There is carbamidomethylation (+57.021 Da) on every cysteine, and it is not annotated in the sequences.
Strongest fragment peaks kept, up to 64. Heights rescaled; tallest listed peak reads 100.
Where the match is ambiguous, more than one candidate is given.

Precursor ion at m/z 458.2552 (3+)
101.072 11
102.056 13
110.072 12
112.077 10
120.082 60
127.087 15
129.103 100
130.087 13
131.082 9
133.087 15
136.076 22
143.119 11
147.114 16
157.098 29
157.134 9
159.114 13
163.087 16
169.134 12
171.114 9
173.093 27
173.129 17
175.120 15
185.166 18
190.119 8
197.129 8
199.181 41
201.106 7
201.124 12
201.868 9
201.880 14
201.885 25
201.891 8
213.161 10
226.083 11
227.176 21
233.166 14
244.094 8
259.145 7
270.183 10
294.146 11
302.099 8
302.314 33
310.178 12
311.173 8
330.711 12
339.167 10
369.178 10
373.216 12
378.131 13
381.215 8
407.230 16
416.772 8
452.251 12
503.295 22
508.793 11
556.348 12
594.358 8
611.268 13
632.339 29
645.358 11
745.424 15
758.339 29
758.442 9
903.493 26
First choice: ENLISALEEARK
How sure: very strong
Modified residues: none; Theoretical neutral mass: 1371.7358 Da; Backbone bonds with an ion: 7 of 11; Source protein: Trifunctional purine biosynthetic protein adenosine-3 (GART, Q59A32); Position in protein: 394-405; Protein's organism: Bos taurus; Stretches of unproven order: E1-N2, S5-A6, E9-R11
Peaks accounted for:
102.06 a1
129.10 y1-H2O
130.09 y1-NH3
147.11 y1
226.08 b2-H2O
244.09 b2
339.17 b3-H2O
373.22 y6^2
452.25 y8^2
503.30 y4
508.79 y9^2
632.34 y5
745.42 y6
903.49 y8

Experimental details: Organism: Bos taurus. Conditions of this sample: material: in vitro matured oocytes (pool of 200). enzyme=trypsin. Tandem mass spectra were obtained on Q Exactive.